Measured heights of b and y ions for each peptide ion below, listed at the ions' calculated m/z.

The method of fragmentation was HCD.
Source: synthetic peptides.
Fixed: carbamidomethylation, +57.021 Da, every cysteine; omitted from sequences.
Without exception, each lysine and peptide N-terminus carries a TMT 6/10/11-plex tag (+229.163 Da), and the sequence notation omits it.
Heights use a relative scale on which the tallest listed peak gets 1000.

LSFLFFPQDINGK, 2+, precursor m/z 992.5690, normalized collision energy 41
1324.714/20(b_9) 1147.631/70(y_8) 1000.562/410(y_7) 984.576/140(b_6) 903.510/50(y_6) 837.507/450(b_5) 775.451/140(y_5) 690.439/960(b_4)
660.424/360(y_4) 577.355/1000(b_3) 547.340/380(y_3) 433.297/400(y_2) 430.286/830(b_2) 376.276/190(y_1) 343.254/500(b_1)

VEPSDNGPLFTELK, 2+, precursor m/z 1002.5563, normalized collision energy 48
1138.594/10(b_9) 1076.655/10(y_7) 1025.510/10(b_8) 928.457/90(b_7) 871.436/70(b_6) 866.518/60(y_5) 757.393/240(b_5) 719.450/90(y_4)
642.366/50(b_4) 624.363/10(y_9++) 618.402/100(y_3) 555.334/40(b_3) 489.360/280(y_2) 458.281/840(b_2) 376.276/490(y_1) 329.239/1000(b_1)

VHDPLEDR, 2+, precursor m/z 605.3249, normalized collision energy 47
881.411/10(y_7) 744.352/20(y_6) 678.377/20(b_4) 629.325/860(y_5) 581.324/450(b_3) 532.273/30(y_4) 466.298/140(b_2) 419.188/40(y_3)
339.692/60(b_4++) 329.239/370(b_1) 290.146/400(y_2) 175.119/1000(y_1)

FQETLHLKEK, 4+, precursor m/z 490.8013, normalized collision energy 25
848.472/368(b_5) 735.387/263(b_4) 634.340/263(b_3) 613.405/158(y_6++) 556.863/842(y_5++) 549.811/105(b_7++) 528.977/105(b_9+++) 505.318/158(y_2)
493.269/368(b_6++) 488.334/1000(y_4++) 485.969/158(y_8+++) 442.955/211(y_7+++) 431.792/526(y_3++) 376.276/158(y_1) 371.578/579(y_5+++)

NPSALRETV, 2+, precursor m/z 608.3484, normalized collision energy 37
872.484/730(y_8) 775.431/50(y_7) 712.419/230(b_5) 688.399/40(y_6) 617.362/40(y_5) 599.335/660(b_4) 549.809/140(b_8++) 528.298/180(b_3)
504.278/30(y_4) 499.285/140(b_7++) 441.266/20(b_2) 436.745/30(y_8++) 434.764/300(b_6++) 348.177/10(y_3) 344.213/1000(b_1) 219.134/130(y_2)
118.086/50(y_1)

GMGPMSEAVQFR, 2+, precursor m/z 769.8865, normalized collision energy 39
1252.581/260(y_11) 1217.586/250(b_10) 1121.541/620(y_10) 1089.527/480(b_9) 1064.519/280(y_9) 990.459/1000(b_8) 919.422/730(b_7) 836.426/240(y_7)
790.379/340(b_6) 749.394/160(y_6) 703.347/540(b_5) 620.352/700(y_5) 572.306/50(b_4) 549.314/130(y_4) 475.254/720(b_3) 450.246/200(y_3)
418.232/680(b_2) 322.187/190(y_2) 287.192/900(b_1) 175.119/970(y_1)

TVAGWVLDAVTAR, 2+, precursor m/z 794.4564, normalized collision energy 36
1257.695/60(y_12) 1241.709/20(b_10) 1158.627/120(y_11) 1142.641/50(b_9) 1087.589/120(y_10) 1071.604/190(b_8) 1030.568/40(y_9) 956.577/50(b_7)
844.489/100(y_8) 843.493/160(b_6) 745.420/120(y_7) 744.424/220(b_5) 632.336/60(y_6) 558.345/180(b_4) 517.309/1000(y_5) 501.323/270(b_3)
446.272/40(y_4) 430.286/390(b_2) 422.748/50(y_8++) 373.214/20(y_7++) 347.204/70(y_3) 331.218/530(b_1) 246.156/60(y_2) 175.119/350(y_1)

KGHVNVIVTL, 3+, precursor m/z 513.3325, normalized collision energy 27
703.948/120(b_9++) 653.424/810(b_8++) 603.890/1000(b_7++) 547.348/730(b_6++) 497.814/110(b_5++) 440.792/30(b_4++) 332.218/100(y_3) 233.150/420(y_2)
132.102/100(y_1)

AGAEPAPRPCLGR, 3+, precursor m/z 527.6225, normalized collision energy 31
726.398/50(b_6) 703.874/60(b_12++) 675.364/10(b_11++) 640.830/30(y_12++) 618.821/10(b_10++) 602.308/60(y_5) 558.308/540(b_4) 512.279/1000(y_9++)
490.280/40(b_8++) 429.266/50(b_3) 428.235/30(y_7++) 301.207/20(b_1) 175.119/40(y_1)